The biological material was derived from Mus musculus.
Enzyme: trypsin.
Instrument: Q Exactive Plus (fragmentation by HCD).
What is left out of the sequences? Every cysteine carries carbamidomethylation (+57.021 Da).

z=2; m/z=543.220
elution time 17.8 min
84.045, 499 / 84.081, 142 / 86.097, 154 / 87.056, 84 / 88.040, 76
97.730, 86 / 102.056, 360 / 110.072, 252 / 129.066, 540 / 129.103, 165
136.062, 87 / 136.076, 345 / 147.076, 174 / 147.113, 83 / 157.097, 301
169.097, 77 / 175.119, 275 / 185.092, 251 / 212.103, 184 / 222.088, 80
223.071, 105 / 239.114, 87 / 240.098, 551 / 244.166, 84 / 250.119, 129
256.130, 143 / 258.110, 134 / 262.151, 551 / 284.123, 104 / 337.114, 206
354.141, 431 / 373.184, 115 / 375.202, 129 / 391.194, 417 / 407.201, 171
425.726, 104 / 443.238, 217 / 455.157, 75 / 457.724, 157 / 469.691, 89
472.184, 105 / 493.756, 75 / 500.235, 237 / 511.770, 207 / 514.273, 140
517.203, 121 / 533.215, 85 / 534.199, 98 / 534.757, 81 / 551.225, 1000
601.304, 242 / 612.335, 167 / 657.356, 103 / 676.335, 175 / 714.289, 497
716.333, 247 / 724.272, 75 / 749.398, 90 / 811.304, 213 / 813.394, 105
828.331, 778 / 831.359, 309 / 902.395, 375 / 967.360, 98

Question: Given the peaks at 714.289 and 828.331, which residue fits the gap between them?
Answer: Taking the difference yields 114.042, in agreement with asparagine (N), residue mass 114.043.

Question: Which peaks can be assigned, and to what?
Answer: 84.05 (immonium E-H2O), 87.06 (immonium N), 102.06 (a1), 136.08 (immonium Y), 175.12 (y1), 240.10 (b2-H2O), 258.11 (b2), 262.15 (y2), 354.14 (b3-H2O), 373.18 (y3-H2O), 391.19 (y3), 469.69 (y7-H2O++), 517.20 (b4-H2O), 533.22 (y4-H2O), 534.20 (y4-NH3), 551.23 (y4), 714.29 (y5), 811.30 (y6-NH3), 828.33 (y6)

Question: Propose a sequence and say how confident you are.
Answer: EQNYCESR 99%

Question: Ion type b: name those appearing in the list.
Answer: b2.

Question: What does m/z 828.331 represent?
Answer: The ion y6 accounts for m/z 828.331: the last 6 residues (NYCESR), charge 1+.